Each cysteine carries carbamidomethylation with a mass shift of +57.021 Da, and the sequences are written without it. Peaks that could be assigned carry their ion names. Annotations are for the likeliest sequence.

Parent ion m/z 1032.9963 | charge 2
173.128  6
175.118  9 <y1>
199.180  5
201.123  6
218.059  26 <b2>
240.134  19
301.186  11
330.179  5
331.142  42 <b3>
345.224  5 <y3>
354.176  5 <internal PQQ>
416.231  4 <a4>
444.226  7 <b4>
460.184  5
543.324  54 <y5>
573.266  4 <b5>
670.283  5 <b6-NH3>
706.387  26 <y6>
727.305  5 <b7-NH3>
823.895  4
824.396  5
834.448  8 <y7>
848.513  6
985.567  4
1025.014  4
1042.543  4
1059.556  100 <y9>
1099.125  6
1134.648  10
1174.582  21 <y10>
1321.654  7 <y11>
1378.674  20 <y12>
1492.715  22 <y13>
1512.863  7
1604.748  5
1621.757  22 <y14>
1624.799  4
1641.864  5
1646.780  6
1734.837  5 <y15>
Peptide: GCLIENGFDPQQYPTGLR (near certain, 99%)
Modified residues: only the fixed ones
Chemical formula: C90H137N25O29S
Calculated monoisotopic mass: 2063.9735 Da
Cleavages seen: 13 of 17
Protein: Putative odorant binding protein 9 (OBP09, G8B1L4)
Residues: 31-48
Taxon: Nasonia vitripennis
Order not fixed by the main ion series: G1-C2, P10-Q11, P14-T15, G16-L17

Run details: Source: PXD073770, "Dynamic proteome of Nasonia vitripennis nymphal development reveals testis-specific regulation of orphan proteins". The sample was obtained from Nasonia vitripennis. enzyme=trypsin. Instrument | Q Exactive HF.